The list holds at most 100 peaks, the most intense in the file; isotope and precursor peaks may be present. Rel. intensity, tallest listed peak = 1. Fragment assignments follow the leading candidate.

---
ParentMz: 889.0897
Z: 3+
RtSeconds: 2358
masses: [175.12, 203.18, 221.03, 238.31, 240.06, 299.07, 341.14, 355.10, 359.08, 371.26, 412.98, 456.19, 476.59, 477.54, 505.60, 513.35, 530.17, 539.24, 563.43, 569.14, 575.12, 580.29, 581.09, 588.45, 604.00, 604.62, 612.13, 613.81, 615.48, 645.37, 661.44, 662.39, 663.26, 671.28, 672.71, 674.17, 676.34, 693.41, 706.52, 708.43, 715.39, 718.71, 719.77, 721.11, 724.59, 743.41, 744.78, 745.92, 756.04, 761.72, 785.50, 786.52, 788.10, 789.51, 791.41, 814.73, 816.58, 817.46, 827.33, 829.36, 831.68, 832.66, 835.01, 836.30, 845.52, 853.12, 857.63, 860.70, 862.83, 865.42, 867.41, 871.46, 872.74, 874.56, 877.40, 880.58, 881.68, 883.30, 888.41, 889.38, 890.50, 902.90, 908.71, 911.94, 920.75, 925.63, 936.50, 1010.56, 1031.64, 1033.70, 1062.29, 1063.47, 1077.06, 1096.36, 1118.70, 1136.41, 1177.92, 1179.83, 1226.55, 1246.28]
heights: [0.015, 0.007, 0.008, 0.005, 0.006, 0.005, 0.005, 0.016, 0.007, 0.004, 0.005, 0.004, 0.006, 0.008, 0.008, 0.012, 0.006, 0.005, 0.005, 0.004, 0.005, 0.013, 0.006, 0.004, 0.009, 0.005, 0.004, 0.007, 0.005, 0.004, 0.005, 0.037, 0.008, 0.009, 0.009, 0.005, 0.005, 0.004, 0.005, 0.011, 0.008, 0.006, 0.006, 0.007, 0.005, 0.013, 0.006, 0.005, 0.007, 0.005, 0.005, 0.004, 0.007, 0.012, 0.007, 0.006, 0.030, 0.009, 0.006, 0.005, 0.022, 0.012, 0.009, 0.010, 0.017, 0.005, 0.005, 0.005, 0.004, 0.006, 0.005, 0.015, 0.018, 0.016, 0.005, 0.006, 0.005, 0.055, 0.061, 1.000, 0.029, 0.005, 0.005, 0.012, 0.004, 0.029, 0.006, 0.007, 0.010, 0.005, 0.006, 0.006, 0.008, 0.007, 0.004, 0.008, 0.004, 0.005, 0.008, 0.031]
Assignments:
y1	175.12
y8++	477.54
b4	513.35
y5	604.62
y11++	613.81
b5	676.34
b6	789.51
y7	816.58
y7 13C	817.46
y16++	865.42
prec-H2O+++	883.30
b16++	925.63
b7	936.50
y9	1010.56
b18++	1031.64
y19++	1077.06
y11	1226.55
b22++	1246.28
First choice: (cam)-PRSDYLFTSESVSEGHPDKVSDR
Estimated confidence: 0.60

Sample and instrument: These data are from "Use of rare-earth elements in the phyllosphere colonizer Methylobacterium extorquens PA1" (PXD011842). The biological source of the sample is Methylorubrum extorquens PA1. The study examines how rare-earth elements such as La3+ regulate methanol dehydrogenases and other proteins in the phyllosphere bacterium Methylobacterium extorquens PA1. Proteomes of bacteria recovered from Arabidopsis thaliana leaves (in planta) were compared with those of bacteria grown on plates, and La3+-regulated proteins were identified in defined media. Peptides were produced with trypsin as the protease. Peptides were fragmented with HCD and the spectra were recorded on Orbitrap Fusion. Low-resolution MS/MS; allow 0.5 m/z on fragment masses.